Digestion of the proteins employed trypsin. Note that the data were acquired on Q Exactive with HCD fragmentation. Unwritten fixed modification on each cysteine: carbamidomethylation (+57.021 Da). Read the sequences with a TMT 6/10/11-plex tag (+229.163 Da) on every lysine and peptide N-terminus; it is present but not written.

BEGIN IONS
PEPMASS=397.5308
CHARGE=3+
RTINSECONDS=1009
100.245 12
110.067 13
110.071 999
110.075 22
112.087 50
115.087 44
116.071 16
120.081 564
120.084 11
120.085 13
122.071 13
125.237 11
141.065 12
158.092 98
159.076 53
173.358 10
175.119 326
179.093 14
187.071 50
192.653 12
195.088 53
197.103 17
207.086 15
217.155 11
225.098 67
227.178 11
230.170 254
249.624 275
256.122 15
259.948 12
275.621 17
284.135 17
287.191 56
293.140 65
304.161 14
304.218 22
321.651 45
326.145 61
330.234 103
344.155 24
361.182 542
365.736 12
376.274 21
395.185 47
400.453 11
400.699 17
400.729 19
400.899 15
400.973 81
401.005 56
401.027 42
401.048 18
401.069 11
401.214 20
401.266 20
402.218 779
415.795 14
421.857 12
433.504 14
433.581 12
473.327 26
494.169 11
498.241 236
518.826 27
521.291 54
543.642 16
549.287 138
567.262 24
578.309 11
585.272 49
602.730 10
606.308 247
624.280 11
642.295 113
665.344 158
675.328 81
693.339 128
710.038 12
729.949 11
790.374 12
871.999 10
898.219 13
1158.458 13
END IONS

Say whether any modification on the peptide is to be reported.
No modifications to list.

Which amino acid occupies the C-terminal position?
The residue is arginine (R).

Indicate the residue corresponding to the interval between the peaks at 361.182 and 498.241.
Peak-to-peak difference 137.059; matches histidine (H), residue mass 137.059.

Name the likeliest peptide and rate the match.
  GDFGSHGER, 0.99

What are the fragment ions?
110.071 immonium H | 112.087 immonium R-NH3 | 120.081 immonium F | 158.092 y1-NH3 | 159.076 int(GE-CO) | 175.119 y1 | 187.071 int(GE) | 195.088 int(HG) | 197.103 int(SH-CO) | 207.086 int(SH-H2O) | 225.098 int(SH) | 230.170 intact tag | 249.624 y4(2+) | 284.135 y5-H2O(2+) | 287.191 b1 | 293.140 y5(2+) | 304.161 y2 | 321.651 y6(2+) | 344.155 y3-NH3 | 361.182 y3 | 395.185 y7(2+) | 402.218 b2 | 498.241 y4 | 521.291 a3 | 549.287 b3 | 567.262 y5-H2O | 578.309 a4 | 585.272 y5 | 606.308 b4 | 624.280 y6-H2O | 642.295 y6 | 665.344 a5 | 675.328 b5-H2O | 693.339 b5

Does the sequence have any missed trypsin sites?
Zero missed sites.

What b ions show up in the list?
b1, b2, b3, b4 and b5.

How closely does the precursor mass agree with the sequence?
Using the theoretical m/z of 397.5299, one obtains an error of +2.2 ppm.